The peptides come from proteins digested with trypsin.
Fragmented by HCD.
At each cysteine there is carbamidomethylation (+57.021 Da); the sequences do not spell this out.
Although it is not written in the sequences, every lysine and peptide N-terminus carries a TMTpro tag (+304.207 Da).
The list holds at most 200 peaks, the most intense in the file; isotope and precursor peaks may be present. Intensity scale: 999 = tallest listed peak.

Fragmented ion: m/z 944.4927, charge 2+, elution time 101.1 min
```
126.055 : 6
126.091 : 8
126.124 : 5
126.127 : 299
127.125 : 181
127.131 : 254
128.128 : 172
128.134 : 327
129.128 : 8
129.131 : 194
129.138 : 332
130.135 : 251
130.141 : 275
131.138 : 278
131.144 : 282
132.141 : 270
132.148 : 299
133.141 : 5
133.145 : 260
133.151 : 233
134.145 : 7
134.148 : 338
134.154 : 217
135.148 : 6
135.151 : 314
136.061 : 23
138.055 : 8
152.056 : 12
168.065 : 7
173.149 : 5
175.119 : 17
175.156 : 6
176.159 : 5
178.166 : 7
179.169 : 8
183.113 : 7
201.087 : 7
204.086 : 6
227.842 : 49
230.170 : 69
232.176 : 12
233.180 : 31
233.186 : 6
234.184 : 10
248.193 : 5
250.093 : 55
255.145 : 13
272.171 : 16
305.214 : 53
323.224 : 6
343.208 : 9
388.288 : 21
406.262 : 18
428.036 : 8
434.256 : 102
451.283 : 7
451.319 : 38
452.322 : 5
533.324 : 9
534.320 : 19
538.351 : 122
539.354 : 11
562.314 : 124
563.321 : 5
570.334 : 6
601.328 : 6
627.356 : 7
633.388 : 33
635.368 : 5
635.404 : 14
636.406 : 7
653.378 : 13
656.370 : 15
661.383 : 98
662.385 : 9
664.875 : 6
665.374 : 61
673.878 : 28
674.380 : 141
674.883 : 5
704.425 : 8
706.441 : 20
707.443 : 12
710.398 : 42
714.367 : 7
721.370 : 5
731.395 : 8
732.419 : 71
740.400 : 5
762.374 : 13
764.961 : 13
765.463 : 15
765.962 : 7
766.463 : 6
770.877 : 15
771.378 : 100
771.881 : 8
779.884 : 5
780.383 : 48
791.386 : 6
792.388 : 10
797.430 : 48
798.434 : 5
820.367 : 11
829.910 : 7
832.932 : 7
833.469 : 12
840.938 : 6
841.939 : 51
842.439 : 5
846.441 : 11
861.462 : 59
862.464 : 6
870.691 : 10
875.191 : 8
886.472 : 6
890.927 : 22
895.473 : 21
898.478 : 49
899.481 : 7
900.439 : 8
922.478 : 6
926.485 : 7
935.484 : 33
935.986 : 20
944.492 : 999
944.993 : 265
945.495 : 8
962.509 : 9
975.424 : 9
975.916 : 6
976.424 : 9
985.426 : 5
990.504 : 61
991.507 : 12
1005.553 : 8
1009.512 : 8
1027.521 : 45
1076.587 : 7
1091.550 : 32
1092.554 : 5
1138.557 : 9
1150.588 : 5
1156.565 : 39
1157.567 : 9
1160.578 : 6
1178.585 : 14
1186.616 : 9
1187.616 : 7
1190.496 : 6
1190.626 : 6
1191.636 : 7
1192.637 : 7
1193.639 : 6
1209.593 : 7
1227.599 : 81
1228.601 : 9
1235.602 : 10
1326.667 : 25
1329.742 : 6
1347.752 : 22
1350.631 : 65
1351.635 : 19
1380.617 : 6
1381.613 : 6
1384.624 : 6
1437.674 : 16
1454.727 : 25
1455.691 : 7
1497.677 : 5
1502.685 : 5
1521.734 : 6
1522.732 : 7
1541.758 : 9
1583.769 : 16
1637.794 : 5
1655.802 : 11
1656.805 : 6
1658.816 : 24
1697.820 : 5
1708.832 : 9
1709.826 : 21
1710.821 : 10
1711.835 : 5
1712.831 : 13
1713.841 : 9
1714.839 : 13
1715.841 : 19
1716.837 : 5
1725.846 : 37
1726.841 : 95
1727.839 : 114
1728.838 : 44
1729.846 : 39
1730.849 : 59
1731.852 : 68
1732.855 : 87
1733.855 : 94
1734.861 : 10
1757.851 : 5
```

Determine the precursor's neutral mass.
M = (m/z − 1.00728) × 2 = 1886.971 Da.

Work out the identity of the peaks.
451.319 (y1), 538.351 (y2), 653.378 (y3), 710.398 (y4), 797.430 (y5), 898.478 (y6), 1027.521 (y7), 1156.565 (y8), 1227.599 (y9), 1326.667 (y10), 1454.727 (y11), 434.256 (b1), 562.314 (b2), 661.383 (b3), 732.419 (b4), 861.462 (b5), 990.504 (b6), 1091.550 (b7), 1178.585 (b8), 1235.602 (b9), 1350.631 (b10), 1437.674 (b11), 635.368 (y3-H2O), 1009.512 (y7-H2O), 1138.557 (y8-H2O), 1209.593 (y9-H2O), 1160.578 (b8-H2O), 406.262 (a1), 534.320 (a2), 633.388 (a3), 704.425 (a4), 833.469 (a5), 962.509 (a6), 1150.588 (a8), 935.484 (precursor-H2O 2+), 944.492 (precursor 2+), 201.087 (AE internal), 305.214 (whole tag), 126.124 (reporter ion), 126.127 (reporter ion), 127.125 (reporter ion), 127.131 (reporter ion), 128.128 (reporter ion), 128.134 (reporter ion), 129.128 (reporter ion), 129.131 (reporter ion), 129.138 (reporter ion), 130.135 (reporter ion), 130.141 (reporter ion), 131.138 (reporter ion), 131.144 (reporter ion), 132.141 (reporter ion), 132.148 (reporter ion), 133.141 (reporter ion), 133.145 (reporter ion), 133.151 (reporter ion), 134.145 (reporter ion), 134.148 (reporter ion), 134.154 (reporter ion), 135.148 (reporter ion), 135.151 (reporter ion), 452.322 (y1 M+1), 539.354 (y2 M+1), 563.321 (b2 M+1), 662.385 (b3 M+1), 798.434 (y5 M+1), 862.464 (b5 M+1), 899.481 (y6 M+1), 935.986 (precursor-H2O 2+ M+1), 944.993 (precursor 2+ M+1), 945.495 (precursor 2+ M+2), 991.507 (b6 M+1), 1092.554 (b7 M+1), 1157.567 (y8 M+1), 1228.601 (y9 M+1), 1351.635 (b10 M+1)

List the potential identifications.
{"EQVAEETSGDSK": 0.99}

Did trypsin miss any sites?
Zero missed sites.

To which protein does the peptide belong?
Replication factor C subunit 1 (RFC1, P35251), residues 557 to 568.

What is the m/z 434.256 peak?
The peak at m/z 434.256 is the ion b1, which here means the first residue (E), charge 1+.

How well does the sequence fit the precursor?
Error -0.5 ppm vs. calculated m/z 944.4932.